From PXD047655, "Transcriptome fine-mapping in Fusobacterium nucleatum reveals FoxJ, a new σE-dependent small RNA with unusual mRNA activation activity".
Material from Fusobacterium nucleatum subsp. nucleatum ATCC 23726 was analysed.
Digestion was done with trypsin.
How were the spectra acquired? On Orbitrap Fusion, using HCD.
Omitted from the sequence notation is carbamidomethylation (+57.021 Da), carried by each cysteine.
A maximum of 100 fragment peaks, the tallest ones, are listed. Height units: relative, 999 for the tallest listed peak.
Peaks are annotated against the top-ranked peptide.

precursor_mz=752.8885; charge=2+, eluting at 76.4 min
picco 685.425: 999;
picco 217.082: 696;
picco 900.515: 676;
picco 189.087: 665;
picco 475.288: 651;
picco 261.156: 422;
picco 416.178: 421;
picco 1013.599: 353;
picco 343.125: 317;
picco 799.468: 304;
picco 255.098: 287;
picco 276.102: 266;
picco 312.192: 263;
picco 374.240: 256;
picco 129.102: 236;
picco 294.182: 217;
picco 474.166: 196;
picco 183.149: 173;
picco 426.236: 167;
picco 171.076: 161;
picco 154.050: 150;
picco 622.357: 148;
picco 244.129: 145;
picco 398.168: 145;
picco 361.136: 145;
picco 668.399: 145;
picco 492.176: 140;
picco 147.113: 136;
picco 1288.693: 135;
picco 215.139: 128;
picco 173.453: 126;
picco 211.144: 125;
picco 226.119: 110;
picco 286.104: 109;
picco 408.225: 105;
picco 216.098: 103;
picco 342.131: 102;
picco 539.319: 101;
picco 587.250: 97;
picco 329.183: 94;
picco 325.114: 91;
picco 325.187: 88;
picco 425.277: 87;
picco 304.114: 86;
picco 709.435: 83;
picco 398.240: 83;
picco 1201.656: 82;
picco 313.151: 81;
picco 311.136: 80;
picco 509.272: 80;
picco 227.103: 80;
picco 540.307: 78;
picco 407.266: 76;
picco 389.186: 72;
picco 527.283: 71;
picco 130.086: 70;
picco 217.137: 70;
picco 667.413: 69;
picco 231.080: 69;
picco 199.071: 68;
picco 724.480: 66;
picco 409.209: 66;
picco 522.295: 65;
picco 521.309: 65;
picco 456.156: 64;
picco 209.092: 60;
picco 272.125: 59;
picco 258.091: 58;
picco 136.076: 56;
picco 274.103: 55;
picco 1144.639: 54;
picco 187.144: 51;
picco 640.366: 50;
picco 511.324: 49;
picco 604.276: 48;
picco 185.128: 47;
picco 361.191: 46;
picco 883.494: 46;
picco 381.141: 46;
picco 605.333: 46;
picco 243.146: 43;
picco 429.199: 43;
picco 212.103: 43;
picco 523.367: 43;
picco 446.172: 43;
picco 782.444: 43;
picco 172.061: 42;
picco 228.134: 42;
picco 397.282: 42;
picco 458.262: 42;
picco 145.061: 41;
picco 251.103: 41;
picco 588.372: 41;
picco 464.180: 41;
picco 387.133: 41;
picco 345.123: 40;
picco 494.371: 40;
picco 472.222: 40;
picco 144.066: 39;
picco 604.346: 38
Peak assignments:
  147.113 y1 +K
  261.156 y2 +N
  374.240 y3 +L
  475.288 y4 +T
  588.372 y5 +I
  685.425 y6 +P
  799.468 y7 +N
  900.515 y8 +T
  1013.599 y9 +I
  1144.639 y10 +M
  1201.656 y11 +G
  1288.693 y12 +S
  217.082 b2 +SE
  304.114 b3 +S
  361.136 b4 +G
  492.176 b5 +M
  129.102 y1-18
  130.086 y1-17
  243.146 y2-18
  244.129 y2-17
  458.262 y4-17
  667.413 y6-18
  668.399 y6-17
  782.444 y7-17
  883.494 y8-17
  199.071 b2-18
  286.104 b3-18
  343.125 b4-18
  474.166 b5-18
  587.250 b6-18
  189.087 a2
  464.180 a5
  145.061 internal SG
  183.149 internal PI-28
  187.144 internal IT-28
  211.144 internal PI
  212.103 internal NP
  215.139 internal IT
  216.098 internal TN
  228.134 internal LN
  258.091 internal SGM-18
  274.103 internal ESG
  276.102 internal SGM
  294.182 internal PIT-18
  312.192 internal PIT
  313.151 internal TNP
  325.187 internal NPI
  329.183 internal ITN
  389.186 internal SGMI
  425.277 internal PITL
  426.236 internal ITNP
  539.319 internal PITLN
Leading candidate: SESGMITNPITLNK - 99%
Modifications: none
Molecular formula: C63H109N17O23S
Calculated monoisotopic mass: 1503.7603 Da
Precursor error: +1.4 ppm
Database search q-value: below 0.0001
From protein: Inosine-5'-monophosphate dehydrogenase (guaB, D5RBF8)
Protein positions: 90-103
Protein's organism: Fusobacterium nucleatum
Order not shown by the fragments: S1-E2